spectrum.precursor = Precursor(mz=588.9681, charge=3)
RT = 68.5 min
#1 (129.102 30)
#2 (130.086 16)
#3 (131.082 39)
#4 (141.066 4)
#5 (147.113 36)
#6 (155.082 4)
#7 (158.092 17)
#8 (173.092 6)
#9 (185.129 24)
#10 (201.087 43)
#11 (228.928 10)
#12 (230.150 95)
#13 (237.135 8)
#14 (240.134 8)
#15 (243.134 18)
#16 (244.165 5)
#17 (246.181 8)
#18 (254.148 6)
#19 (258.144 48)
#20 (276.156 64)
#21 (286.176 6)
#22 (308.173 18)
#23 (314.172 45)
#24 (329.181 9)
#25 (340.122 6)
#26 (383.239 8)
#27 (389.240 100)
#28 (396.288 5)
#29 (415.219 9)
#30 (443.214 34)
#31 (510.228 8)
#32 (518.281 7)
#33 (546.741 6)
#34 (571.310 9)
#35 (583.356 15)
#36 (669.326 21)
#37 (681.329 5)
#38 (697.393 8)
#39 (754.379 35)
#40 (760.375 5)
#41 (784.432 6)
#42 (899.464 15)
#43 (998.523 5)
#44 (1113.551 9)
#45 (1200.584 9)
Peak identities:
129.102 y_1-H2O
130.086 y_1-NH3
131.082 a_1
147.113 y_1
230.150 a_2
237.135 int(VH)
240.134 b_2-H2O
246.181 y_2
258.144 b_2
308.173 int(AVH)
329.181 b_3
340.122 int(HSD)
383.239 y_3
583.356 y_5
669.326 y_12++
697.393 y_6
754.379 y_14++
784.432 y_7
899.464 y_8
998.523 y_9
1113.551 y_10
1200.584 y_11
Match: [Carbamidomethyl]-TVAVHSDVDSNSLHVK, probability 70%
Precursor neutral mass: 1763.882 Da

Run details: Derived from Caenorhabditis elegans. The study asks how C. elegans encodes a learned salt concentration, and seeks neuronal targets of the kinase PKC-1. Neuron-specific proteins were biotinylated by pan-neuronal TurboID and enriched with streptavidin. Total and phosphopeptide profiles were then compared between pkc-1 loss-of-function mutants and worms expressing gain-of-function pkc-1 pan-neuronally, in triplicate. Recorded for this sample: material: whole animals, neuronal proteins labelled by TurboID; genotype: pan-neuronal pkc-1(A160E) gain of function; pan-neuronal TurboID; time: young adult; extract: streptavidin-enriched proteins, total peptides. The protease here was trypsin. These are HCD spectra acquired on Q Exactive HF.